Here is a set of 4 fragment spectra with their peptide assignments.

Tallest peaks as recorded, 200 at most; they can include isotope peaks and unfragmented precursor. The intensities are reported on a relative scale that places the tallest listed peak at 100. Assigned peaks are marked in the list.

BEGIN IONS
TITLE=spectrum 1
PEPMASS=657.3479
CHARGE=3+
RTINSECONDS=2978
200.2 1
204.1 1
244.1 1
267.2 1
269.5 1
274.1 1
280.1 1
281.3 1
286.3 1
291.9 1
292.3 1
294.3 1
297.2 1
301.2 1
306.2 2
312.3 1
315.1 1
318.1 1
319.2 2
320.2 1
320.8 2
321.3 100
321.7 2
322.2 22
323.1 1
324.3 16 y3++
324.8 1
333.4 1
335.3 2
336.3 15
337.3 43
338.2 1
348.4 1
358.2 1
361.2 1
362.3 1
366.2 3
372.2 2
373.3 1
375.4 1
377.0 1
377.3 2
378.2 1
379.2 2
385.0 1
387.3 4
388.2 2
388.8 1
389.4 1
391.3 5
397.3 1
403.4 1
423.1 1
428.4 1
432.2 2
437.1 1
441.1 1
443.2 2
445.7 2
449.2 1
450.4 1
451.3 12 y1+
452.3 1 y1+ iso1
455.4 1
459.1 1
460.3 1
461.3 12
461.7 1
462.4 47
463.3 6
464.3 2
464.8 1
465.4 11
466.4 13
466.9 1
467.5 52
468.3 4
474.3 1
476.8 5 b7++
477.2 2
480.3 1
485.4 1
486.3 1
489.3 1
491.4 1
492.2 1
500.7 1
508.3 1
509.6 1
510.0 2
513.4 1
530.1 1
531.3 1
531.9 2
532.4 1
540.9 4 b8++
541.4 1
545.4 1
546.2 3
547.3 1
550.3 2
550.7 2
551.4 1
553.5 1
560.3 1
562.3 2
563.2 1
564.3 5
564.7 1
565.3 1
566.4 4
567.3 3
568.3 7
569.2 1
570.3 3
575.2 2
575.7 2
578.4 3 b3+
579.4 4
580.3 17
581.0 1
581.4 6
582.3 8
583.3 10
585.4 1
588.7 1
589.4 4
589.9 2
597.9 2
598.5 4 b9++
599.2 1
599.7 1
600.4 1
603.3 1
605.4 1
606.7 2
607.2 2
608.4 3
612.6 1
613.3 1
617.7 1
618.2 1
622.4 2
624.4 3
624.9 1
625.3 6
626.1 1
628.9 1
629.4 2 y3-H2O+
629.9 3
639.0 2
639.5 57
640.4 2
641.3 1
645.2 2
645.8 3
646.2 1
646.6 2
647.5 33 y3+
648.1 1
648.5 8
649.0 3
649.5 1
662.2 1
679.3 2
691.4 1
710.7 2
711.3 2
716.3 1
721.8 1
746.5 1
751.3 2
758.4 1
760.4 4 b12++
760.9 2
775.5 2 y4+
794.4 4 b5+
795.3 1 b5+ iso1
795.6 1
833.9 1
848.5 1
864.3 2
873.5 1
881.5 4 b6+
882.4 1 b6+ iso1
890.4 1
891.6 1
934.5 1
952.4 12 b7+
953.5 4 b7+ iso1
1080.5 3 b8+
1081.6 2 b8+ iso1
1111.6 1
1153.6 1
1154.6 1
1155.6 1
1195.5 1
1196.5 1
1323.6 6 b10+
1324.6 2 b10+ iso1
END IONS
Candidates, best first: {"(+304.21)-GSETDSAQDQPVK(+304.21)": "90%"}
Modified residues: a TMTpro tag on the N-terminus and a TMTpro tag on K13; Bond coverage: 8 of 12; Measured neutral mass: 1969.022 Da; Residues whose order the peaks leave open: G1-E3, T4-D5, P11-V12

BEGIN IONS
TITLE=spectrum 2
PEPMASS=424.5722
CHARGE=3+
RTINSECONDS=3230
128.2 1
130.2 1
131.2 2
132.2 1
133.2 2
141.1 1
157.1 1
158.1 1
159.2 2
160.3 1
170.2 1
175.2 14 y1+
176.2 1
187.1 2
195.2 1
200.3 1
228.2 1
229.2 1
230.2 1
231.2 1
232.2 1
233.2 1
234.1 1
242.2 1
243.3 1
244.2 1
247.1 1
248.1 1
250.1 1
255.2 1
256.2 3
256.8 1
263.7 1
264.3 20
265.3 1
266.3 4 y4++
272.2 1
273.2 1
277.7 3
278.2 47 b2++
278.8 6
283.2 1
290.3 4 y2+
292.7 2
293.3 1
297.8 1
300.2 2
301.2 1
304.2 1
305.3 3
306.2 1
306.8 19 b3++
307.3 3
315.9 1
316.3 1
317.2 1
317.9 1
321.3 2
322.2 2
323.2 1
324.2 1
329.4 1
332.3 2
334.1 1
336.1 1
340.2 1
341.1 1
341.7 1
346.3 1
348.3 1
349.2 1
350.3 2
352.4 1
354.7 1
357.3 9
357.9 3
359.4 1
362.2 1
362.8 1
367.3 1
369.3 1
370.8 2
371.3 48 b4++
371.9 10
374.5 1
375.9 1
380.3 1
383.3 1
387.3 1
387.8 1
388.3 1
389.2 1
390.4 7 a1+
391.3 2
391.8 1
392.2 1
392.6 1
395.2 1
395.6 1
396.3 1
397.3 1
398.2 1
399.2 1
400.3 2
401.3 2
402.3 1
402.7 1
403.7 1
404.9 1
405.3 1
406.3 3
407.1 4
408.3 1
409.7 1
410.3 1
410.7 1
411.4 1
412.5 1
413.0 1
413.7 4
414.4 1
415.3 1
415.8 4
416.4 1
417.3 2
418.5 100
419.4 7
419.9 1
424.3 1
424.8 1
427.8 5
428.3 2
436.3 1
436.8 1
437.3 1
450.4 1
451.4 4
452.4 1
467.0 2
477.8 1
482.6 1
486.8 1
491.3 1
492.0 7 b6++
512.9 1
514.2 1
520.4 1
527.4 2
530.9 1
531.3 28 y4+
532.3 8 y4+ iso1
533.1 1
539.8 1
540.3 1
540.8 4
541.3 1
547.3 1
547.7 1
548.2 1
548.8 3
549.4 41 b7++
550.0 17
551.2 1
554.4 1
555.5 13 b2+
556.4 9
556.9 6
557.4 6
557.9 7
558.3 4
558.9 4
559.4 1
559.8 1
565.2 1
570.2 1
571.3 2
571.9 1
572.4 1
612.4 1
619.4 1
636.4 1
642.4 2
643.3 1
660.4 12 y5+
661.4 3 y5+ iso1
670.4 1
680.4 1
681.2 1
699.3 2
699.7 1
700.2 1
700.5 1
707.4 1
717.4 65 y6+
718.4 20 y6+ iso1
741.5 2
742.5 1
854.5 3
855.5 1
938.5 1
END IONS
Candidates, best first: {"(+304.21)-LHGELQDR": "99%"}
Modified residues: a TMTpro tag on the N-terminus; Bond coverage: 5 of 7; Measured neutral mass: 1270.695 Da; Residues whose order the peaks leave open: L1-H2, L5-Q6

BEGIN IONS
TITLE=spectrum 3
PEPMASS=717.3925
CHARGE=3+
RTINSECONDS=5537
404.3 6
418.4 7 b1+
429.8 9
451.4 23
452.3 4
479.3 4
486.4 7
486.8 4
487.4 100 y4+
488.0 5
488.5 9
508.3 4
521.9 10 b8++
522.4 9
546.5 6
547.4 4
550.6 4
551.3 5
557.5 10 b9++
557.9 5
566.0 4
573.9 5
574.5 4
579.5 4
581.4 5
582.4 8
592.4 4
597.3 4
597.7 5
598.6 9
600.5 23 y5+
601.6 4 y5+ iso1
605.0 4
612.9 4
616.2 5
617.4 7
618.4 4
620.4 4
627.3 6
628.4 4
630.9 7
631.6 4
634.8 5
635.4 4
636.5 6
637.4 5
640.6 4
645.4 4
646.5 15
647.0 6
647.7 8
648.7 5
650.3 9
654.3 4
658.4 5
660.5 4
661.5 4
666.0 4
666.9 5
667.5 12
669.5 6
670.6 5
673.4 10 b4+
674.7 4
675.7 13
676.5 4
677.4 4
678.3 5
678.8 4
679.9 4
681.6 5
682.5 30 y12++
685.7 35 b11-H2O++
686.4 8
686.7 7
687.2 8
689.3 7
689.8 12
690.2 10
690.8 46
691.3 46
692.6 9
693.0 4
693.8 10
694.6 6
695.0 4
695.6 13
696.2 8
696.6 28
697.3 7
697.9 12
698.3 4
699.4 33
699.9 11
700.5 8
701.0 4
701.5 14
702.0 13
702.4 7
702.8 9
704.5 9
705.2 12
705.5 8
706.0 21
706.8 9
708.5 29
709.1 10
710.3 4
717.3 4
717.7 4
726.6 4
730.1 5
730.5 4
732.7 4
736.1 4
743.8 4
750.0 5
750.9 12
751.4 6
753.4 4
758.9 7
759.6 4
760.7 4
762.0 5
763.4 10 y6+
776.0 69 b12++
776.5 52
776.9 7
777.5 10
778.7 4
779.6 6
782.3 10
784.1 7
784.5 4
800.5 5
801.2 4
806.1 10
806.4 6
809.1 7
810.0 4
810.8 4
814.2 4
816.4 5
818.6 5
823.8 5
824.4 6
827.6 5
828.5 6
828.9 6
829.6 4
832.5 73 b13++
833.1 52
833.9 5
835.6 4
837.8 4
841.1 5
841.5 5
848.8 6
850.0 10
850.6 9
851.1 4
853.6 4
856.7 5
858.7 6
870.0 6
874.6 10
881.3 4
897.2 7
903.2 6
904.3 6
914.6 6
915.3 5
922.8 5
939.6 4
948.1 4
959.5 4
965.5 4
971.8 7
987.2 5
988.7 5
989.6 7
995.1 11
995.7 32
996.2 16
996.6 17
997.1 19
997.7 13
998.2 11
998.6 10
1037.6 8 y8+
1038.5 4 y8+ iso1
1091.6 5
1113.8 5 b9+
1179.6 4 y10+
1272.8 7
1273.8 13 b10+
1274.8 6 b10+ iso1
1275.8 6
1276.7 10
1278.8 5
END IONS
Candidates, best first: {"(+304.21)-IAALNALAAC(+57.02)NYLPQSR": "90%"}
Modified residues: a TMTpro tag on the N-terminus and carbamidomethylation on C10; Bond coverage: 10 of 16; Measured neutral mass: 2149.156 Da; Residues whose order the peaks leave open: A2-L4, A6-L7, P14-R17

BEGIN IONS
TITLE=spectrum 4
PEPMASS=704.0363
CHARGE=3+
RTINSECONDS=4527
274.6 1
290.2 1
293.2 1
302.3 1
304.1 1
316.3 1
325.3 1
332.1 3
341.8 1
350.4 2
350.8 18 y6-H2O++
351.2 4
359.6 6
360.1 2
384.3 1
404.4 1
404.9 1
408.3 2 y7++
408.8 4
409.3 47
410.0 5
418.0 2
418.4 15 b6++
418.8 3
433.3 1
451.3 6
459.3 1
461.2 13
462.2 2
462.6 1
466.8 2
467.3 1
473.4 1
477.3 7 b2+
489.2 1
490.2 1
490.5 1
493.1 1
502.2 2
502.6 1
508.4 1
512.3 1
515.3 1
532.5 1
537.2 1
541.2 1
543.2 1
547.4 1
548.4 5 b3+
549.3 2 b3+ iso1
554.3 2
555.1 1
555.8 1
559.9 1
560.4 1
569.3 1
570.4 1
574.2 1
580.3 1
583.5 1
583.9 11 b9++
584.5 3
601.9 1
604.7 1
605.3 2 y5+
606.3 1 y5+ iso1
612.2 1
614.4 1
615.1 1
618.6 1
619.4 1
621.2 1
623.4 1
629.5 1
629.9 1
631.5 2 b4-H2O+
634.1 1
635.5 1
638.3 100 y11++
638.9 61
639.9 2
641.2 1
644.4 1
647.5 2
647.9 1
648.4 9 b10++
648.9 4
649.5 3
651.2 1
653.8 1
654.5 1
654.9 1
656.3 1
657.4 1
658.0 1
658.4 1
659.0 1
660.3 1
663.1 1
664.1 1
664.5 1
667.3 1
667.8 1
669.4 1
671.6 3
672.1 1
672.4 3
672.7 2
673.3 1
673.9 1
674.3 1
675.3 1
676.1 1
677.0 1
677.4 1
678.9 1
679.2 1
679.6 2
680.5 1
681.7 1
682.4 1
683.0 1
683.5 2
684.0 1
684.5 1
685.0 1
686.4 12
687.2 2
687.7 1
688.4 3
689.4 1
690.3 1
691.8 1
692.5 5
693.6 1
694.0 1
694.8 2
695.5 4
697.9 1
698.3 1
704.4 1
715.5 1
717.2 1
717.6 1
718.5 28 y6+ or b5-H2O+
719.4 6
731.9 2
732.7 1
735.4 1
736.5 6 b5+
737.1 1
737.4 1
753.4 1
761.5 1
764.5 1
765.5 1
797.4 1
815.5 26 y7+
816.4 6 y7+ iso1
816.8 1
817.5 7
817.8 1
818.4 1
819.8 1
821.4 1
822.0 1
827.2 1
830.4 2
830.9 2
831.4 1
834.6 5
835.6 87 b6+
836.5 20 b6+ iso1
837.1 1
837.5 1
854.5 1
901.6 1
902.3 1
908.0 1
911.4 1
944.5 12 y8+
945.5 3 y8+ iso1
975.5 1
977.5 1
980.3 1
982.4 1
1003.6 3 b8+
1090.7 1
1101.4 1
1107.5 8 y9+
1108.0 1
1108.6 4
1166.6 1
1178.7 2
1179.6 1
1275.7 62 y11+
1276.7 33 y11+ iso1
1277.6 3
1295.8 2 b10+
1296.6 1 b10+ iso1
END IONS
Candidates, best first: {"(+304.21)-TAATSVPAYEPLDSLDR": "99%"}
Modified residues: a TMTpro tag on the N-terminus; Bond coverage: 8 of 16; Measured neutral mass: 2109.087 Da; Residues whose order the peaks leave open: T1-A2, T4-S5, P7-A8, P11-L12, D13-R17

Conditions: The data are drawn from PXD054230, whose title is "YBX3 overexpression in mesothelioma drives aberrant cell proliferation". The sample was obtained from Homo sapiens. The study examines changes in RNA-binding proteins in malignant pleural mesothelioma using orthogonal organic phase separation (OOPS). Interfaces (RNA-bound proteins) and inputs (total proteome) of three patient-derived mesothelioma cell lines and healthy primary control cells grown under standard conditions were TMT-multiplexed and analysed, with each deposited result covering all cell lines. Recorded for this sample: material: cultured cells; extract: OOPS interface (RNA-bound proteins); mixed conditions: mesothelioma patient-derived cell lines 7T, 8T, 13T and healthy primary control cells. Protease: trypsin. The instrument in this experiment was Orbitrap Fusion Lumos; ions were fragmented by CID. The fragment scans are low resolution (about ±0.5 m/z).